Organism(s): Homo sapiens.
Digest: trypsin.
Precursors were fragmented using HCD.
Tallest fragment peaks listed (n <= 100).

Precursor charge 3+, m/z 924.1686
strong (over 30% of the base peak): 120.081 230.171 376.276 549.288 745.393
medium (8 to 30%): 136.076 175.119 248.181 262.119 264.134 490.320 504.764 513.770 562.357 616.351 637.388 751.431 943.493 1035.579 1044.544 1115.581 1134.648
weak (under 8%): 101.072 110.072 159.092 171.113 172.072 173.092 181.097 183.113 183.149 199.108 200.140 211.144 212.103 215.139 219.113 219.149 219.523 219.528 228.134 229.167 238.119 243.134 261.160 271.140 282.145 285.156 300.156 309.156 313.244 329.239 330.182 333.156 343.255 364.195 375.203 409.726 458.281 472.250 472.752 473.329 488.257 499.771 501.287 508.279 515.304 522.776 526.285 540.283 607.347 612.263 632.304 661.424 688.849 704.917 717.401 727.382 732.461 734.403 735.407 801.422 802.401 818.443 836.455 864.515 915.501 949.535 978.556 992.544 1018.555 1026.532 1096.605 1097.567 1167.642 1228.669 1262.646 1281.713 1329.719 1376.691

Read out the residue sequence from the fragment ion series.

Precursor m/z 924.1686 at 3+ works out to 2769.484 Da neutral mass.

With water plus a proton (19.018) as the starting point, the y ladder from the C-terminus reads:
y1 376.276: +357.258 = K(+229.16)
y2 490.320: +114.044 = N
y3 637.388: +147.068 = F
y4 751.431: +114.043 = N
y5 864.515: +113.084 = L/I
y6 978.556: +114.041 = N
y7 1035.579: +57.023 = G
y8 1134.648: +99.069 = V
y9 1281.713: +147.065 = F
Mass difference, last y ion to MH+: 1488.78 = an open gap

From the N-terminus, the b series, with one proton (1.007) as its origin:
b1 329.239: +328.232 = V with the terminal +229.16
b2 458.281: +129.042 = E
b3 515.304: +57.023 = G
b4 616.351: +101.047 = T
b5 745.393: +129.042 = E
b7 943.493: +198.100 = a gap that may be P + T (this step gives no order)
b8 1044.544: +101.051 = T
b9 1115.581: +71.037 = A
b10 1262.646: +147.065 = F
b11 1376.691: +114.045 = N

Across the two ladders, b 1376.691 to the complement of y 1281.713: 113.09 = L/I

Partial sequence: (tmt)-VEGTE<198.100>TAFNLFVGNLNFNK(tmt). L is written for L/I.

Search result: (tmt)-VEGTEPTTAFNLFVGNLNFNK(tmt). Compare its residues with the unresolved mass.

198.100: PT, 198.100 by calculation
Its calculated mass is 2769.474 Da, and the precursor gives 2769.484.

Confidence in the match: very high
Fragment ions:
120.081: imm. F
171.113: PT-CO internal
172.072: GN internal
173.092: TA internal
181.097: PT-H2O internal
199.108: PT internal
200.140: NL-CO internal
219.113: AF internal
228.134: NL internal
230.171: whole tag
261.160: LF internal
262.119: FN internal
271.140: VGN internal
282.145: PTT-H2O internal
285.156: GNL internal
300.156: PTT internal
329.239: b1
333.156: AFN internal
375.203: FNL internal
376.276: y1
458.281: b2
490.320: y2
515.304: b3
616.351: b4
632.304: PTTAFN internal
637.388: y3
717.401: a5
727.382: b5-H2O
734.403: y4-NH3
745.393: b5
751.431: y4
864.515: y5
915.501: a7
943.493: b7
978.556: y6
1018.555: y7-NH3
1026.532: b8-H2O
1035.579: y7
1044.544: b8
1097.567: b9-H2O
1115.581: b9
1134.648: y8
1262.646: b10
1281.713: y9
1376.691: b11